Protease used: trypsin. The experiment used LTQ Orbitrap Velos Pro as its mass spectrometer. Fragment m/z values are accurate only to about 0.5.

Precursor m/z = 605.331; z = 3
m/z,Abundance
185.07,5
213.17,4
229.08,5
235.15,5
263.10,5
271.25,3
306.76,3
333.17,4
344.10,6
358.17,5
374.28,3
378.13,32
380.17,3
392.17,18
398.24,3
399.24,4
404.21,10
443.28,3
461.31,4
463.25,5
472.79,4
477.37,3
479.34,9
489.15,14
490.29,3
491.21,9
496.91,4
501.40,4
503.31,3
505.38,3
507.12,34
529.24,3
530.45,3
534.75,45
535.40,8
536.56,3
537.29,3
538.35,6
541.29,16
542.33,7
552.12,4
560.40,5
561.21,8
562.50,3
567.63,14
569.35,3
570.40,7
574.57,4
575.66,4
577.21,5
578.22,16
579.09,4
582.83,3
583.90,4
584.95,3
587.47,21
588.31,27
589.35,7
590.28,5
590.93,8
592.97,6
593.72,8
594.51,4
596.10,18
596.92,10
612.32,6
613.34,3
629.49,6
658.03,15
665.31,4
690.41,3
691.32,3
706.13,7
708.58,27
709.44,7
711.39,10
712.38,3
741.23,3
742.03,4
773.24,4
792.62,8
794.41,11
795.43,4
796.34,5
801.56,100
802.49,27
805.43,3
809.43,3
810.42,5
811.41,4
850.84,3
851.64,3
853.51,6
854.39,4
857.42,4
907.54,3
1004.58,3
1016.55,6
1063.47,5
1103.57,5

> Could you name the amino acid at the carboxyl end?
R = arginine.

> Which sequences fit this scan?
LVGETGGKDFVVAHASAR [90%]

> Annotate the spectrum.
mz,ion
213.17,b2
333.17,y3
399.24,b4
404.21,y4
479.34,y9²⁺
534.75,y16³⁺
541.29,y5
542.33,y5 M+1
567.63,y17³⁺
612.32,y6
658.03,y13²⁺
708.58,y14²⁺
711.39,y7
712.38,y7 M+1
792.62,y16-H2O²⁺ or y8-H2O
801.56,y16²⁺
810.42,y8
857.42,b9
1004.58,b10
1103.57,b11

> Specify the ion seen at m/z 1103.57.
The ion observed at m/z 1103.57 is b11. It represents the first 11 residues (LVGETGGKDFV), charge 1+.

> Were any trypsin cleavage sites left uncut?
1 found, after K8.

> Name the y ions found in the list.
y3, y4, y5, y6, y7, y8, y9, y13, y14, y16 and y17.

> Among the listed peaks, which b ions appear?
b2, b4, b9, b10 and b11.